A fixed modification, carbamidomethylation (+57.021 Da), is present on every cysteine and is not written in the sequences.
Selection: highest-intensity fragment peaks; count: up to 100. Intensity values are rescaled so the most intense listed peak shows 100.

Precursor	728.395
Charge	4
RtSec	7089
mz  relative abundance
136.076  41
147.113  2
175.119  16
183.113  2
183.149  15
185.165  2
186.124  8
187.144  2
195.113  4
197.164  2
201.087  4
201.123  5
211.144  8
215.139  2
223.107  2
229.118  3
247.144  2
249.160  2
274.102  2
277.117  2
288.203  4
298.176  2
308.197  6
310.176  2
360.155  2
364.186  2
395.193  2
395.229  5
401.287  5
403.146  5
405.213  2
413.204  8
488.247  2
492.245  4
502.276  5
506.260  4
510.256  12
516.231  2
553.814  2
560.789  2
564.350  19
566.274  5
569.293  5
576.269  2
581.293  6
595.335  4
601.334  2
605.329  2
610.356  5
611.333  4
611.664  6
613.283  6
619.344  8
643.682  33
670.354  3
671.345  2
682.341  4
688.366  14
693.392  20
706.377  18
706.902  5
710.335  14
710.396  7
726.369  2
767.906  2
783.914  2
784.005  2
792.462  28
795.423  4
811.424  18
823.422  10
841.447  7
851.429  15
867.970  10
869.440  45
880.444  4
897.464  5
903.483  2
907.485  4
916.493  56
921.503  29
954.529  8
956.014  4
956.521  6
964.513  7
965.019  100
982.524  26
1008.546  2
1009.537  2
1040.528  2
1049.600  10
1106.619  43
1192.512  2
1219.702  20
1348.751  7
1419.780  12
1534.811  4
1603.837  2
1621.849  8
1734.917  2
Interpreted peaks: no ion series assigned
Best candidate: unidentified
Neutral mass: 2909.551 Da

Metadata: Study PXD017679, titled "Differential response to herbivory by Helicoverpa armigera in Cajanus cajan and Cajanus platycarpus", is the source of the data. Material from Cajanus cajan was analysed. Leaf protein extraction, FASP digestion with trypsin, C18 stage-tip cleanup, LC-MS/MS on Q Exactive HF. Sample details: material: leaf. The protease used was trypsin. Data were collected on Q Exactive HF.